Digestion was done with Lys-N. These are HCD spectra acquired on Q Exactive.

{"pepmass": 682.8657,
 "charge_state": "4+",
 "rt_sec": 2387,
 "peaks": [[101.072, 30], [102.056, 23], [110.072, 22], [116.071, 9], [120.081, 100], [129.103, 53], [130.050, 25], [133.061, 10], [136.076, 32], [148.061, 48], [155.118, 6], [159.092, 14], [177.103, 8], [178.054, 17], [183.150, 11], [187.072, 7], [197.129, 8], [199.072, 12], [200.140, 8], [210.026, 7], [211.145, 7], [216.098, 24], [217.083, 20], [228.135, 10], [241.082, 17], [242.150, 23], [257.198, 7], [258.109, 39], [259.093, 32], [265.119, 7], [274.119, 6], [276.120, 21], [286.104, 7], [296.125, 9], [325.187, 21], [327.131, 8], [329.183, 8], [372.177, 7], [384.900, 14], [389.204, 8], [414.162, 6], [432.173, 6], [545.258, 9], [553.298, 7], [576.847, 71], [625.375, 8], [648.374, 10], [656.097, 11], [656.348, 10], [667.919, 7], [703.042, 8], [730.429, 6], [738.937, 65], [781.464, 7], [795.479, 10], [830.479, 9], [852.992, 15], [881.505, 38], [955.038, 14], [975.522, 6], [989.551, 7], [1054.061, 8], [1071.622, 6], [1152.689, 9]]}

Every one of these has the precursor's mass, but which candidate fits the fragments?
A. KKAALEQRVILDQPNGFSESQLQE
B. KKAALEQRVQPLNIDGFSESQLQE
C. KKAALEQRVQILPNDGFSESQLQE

Choice B, KKAALEQRVQPLNIDGFSESQLQE. Looking at matched b and y ions, we get 9 for A, 15 for B and 13 for C.

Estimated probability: 99%
Peak identities: Q immonium at 101.072; E immonium at 102.056; F immonium at 120.081; b2++ at 129.103; y1-H2O at 130.050; y1 at 148.061; int(PL-CO) at 183.150; int(SE-H2O) at 199.072; b4++ at 200.140; int(PL) at 211.145; int(SQ) at 216.098; int(SE) at 217.083; int(VQ) at 228.135; int(QL) at 242.150; b2 at 257.198; y2-H2O at 258.109; y2-NH3 at 259.093; y2 at 276.120; int(VQP) at 325.187; int(SQL) at 329.183; y3-NH3 at 372.177; b10+++ at 384.900; y3 at 389.204; int(SESQ) at 432.173; int(PLNID) at 553.298; b10++ at 576.847; b11++ at 625.375; b13-NH3++ at 730.429; b13++ at 738.937; b14++ at 795.479; b15++ at 852.992; b16++ at 881.505; b17++ at 955.038; b18-H2O++ at 989.551; b19-H2O++ at 1054.061; b10 at 1152.689